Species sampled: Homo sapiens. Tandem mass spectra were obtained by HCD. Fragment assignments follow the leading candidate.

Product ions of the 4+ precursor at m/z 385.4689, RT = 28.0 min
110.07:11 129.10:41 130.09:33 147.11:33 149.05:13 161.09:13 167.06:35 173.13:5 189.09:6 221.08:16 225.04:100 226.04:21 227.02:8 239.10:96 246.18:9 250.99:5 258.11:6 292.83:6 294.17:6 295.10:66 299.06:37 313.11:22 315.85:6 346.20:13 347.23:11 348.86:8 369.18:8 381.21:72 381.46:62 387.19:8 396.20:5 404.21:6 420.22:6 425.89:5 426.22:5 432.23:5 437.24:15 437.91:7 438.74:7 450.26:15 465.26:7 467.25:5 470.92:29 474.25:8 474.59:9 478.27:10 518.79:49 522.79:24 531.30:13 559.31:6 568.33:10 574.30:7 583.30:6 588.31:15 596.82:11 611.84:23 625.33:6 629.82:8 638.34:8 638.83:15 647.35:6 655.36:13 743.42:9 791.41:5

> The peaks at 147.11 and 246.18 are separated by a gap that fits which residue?
The separation is 99.07, consistent with valine (V) at residue mass 99.07.

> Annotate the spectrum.
y1 +K = 147.11, y2 +V = 246.18, y3 +T = 347.23, y4 +M = 478.27, y7 +PPA = 743.42, y8²⁺ +R = 450.26, y9²⁺ +H = 518.79, y9³⁺ = 346.20, y10²⁺ +V = 568.33, y11²⁺ +S = 611.84, y12²⁺ +S = 655.36, y12³⁺ = 437.24, y13³⁺ +T = 470.92, b4 = 404.21, b10²⁺ = 531.30, b11²⁺ +M = 596.82, b12²⁺ +T = 647.35, y1-H2O = 129.10, y1-NH3 = 130.09, b4-NH3 = 387.19, b8-NH3²⁺ = 438.74, b10-NH3²⁺ = 522.79, b11-NH3²⁺ = 588.31, b12-H2O²⁺ = 638.34, b12-NH3²⁺ = 638.83, precursor-NH3⁴⁺ = 381.21, internal-TS-CO = 161.09, internal-TS = 189.09, internal-HR = 294.17, imm(H) = 110.07, precursor-NH3⁴⁺ 13C = 381.46

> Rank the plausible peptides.
#1 KTSSVHRPPAMTVK - very strong, 99%

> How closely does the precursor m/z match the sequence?
Computed m/z 385.4672, giving +4.3 ppm error.

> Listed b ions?
b4, b10, b11 and b12.

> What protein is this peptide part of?
DNA polymerase delta subunit 3 (POLD3, Q15054), residues 420 to 433.